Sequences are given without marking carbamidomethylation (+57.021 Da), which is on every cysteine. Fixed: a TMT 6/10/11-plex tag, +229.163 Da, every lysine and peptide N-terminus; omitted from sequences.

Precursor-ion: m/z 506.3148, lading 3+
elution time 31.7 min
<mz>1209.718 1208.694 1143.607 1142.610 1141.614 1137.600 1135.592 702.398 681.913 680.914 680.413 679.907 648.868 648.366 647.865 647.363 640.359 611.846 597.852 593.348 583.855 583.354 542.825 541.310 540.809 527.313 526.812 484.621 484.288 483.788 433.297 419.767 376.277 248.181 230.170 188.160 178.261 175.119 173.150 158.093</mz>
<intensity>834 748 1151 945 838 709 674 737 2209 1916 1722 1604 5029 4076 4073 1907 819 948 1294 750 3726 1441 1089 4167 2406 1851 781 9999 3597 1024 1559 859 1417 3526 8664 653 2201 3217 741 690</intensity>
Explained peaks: 230.170 tag ion, 433.297 y(2), 376.277 y(1), 542.825 b(6)^2, 702.398 y(5)
Sequence: VEKGPDGK
Assignment confidence: 0.90
Modified residues: only the fixed ones; Molecular formula: C59[13C]12H120N13[15N]3O19; Theoretical neutral mass: 1515.9229 Da; Backbone bonds with an ion: 3 of 7; Measured neutral mass: 1515.923 Da

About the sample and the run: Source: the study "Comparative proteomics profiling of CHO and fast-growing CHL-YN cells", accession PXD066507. The sample was sourced from Cricetulus griseus. Sample details: tmt channels: CHO-K1-IgG cells, CHL-YN-IgG cells, lung tissue (triplicates); fraction: 12. The proteins were cleaved with trypsin. Precursors were fragmented using HCD; instrument: Orbitrap Fusion Lumos.